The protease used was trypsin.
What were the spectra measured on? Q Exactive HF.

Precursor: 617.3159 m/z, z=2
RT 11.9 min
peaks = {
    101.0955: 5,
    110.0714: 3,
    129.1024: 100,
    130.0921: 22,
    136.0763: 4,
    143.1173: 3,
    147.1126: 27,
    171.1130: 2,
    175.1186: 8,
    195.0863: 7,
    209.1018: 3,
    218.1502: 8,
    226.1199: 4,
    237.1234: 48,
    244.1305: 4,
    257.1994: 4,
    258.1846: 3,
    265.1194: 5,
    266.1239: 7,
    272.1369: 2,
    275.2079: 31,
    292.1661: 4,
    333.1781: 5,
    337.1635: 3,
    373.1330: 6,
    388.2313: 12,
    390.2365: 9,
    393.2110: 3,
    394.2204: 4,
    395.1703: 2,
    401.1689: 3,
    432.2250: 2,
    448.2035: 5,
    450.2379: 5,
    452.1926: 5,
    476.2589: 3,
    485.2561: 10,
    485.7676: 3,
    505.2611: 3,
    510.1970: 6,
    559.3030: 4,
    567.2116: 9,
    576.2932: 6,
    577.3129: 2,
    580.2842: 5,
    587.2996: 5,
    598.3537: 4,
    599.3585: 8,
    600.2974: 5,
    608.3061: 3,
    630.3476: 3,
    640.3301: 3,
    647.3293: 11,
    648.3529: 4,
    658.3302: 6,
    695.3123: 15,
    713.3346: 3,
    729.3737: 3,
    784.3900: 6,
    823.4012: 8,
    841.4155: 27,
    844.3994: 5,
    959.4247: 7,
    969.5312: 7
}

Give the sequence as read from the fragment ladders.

In neutral form, the 2+ precursor at m/z 617.3159 has a mass of 1232.617 Da.

y series, reading in from the C-terminus, initial value water plus a proton (19.018):
y1 147.1126: +128.0948 = K
y2 275.2079: +128.0953 = K
y3 390.2365: +115.0286 = D
y4 505.2611: +115.0246 = D
y5 576.2932: +71.0321 = A
y6 647.3293: +71.0361 = A
y7 784.3900: +137.0607 = H
y8 841.4155: +57.0255 = G
The whole peptide (MH+) lies 392.21 above the last y ion, matching a gap, not read here

b fragments, read from the N-terminus, starting with one proton (1.007):
b2 265.1194: +264.1121 = possibly T + Y (order not shown)
b3 393.2110: +128.0916 = K
b4 450.2379: +57.0269 = G
b5 587.2996: +137.0617 = H
b6 658.3302: +71.0306 = A
b7 729.3737: +71.0435 = A
b8 844.3994: +115.0257 = D
b9 959.4247: +115.0253 = D
Gap from the last b ion to MH+ - H2O: 256.19 = a mass that would fit K + K

These singly charged ions give only part of the sequence: [264.1121 Da]KGHAADDKK.

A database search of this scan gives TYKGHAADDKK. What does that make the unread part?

- TY: calculated 264.111, observed 264.1121
The peptide's calculated mass is 1232.615 Da.

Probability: 99%
Peak annotations: 110.0714 (immonium H) | 129.1024 (y1-H2O) | 136.0763 (immonium Y) | 147.1126 (y1) | 195.0863 (int(GH)) | 209.1018 (int(HA)) | 237.1234 (a2) | 244.1305 (int(DK)) | 257.1994 (y2-H2O) | 258.1846 (y2-NH3) | 265.1194 (b2) | 266.1239 (int(GHA)) | 275.2079 (y2) | 292.1661 (int(YK)) | 337.1635 (int(GHAA)) | 373.1330 (int(AADD)) | 390.2365 (y3) | 393.2110 (b3) | 394.2204 (int(KGHA)) | 395.1703 (int(HAAD)) | 432.2250 (b4-H2O) | 450.2379 (b4) | 476.2589 (y9-H2O(2+)) | 485.2561 (y9(2+)) | 505.2611 (y4) | 576.2932 (y5) | 587.2996 (b5) | 608.3061 (p-H2O(2+)) | 640.3301 (b6-H2O) | 647.3293 (y6) | 658.3302 (b6) | 729.3737 (b7) | 784.3900 (y7) | 823.4012 (y8-H2O) | 841.4155 (y8) | 844.3994 (b8) | 959.4247 (b9)